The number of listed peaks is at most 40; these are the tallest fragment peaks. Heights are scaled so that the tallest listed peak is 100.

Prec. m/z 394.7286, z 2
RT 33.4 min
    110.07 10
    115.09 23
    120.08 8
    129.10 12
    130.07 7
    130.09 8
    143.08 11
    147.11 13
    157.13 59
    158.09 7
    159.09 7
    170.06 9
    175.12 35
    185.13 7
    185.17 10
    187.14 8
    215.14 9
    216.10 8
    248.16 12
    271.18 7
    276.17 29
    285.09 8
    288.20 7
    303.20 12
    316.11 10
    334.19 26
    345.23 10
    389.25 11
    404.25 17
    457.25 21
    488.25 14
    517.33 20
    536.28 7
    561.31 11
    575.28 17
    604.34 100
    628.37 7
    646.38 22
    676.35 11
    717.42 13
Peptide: AAELTGVK
Certainty: almost certain
Modified residues: none
Formula: C34H61N9O12
Matched intensity: 21%
Bonds covered: 5 of 7
Taxon: Mycobacterium tuberculosis
Measured neutral mass: 787.443 Da
Order taken from the database: E3-L4, G6-V7
Annotation:
mz,ion
147.11,y1
303.20,y3
404.25,y4
646.38,y6
717.42,y7
143.08,b2
129.10,y1-H2O
130.09,y1-NH3
628.37,y6-H2O
115.09,a2

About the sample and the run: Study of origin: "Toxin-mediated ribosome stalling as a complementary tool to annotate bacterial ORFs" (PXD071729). The sample derives from Mycobacterium tuberculosis H37Rv. Digestion enzyme: trypsin. Measured on Orbitrap Eclipse.